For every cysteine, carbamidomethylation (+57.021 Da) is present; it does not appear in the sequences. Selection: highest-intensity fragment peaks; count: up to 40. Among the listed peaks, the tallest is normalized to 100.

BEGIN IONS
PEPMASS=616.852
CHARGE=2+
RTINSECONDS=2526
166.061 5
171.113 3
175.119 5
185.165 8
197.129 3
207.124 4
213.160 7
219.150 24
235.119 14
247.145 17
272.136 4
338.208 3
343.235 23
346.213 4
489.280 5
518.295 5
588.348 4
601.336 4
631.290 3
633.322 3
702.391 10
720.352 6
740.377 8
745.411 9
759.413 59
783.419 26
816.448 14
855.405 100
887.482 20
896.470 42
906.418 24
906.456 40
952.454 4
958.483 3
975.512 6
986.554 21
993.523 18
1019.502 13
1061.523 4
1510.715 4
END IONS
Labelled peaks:
mz,ion
343.24,y(3)
745.41,y(7)
816.45,y(8)
887.48,y(9)
986.55,y(10)
247.15,b(2)
346.21,b(3)
219.15,a(2)
Top candidate: FVVAASESVPVK [strong, 90%]
Modifications: none; Monoisotopic mass: 1231.6812 Da; Bonds covered: 5 of 11; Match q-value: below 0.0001; From protein: Manganese transporter (troA, A0A0B7GTA8); Location: 109-120; Neutral mass: 1231.689 Da
Likely also present: VLIGESDTLER, charge 2, m/z 616.33; its peaks: y(1) 175.12, b(2) 213.16, y(4) 518.30, y(5) 633.32, y(6) 720.35, y(8) 906.42, y(9) 1019.50

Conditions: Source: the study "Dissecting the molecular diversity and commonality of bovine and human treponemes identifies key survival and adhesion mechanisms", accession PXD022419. The peptides result from digestion with trypsin. Instrument of acquisition: Q Exactive.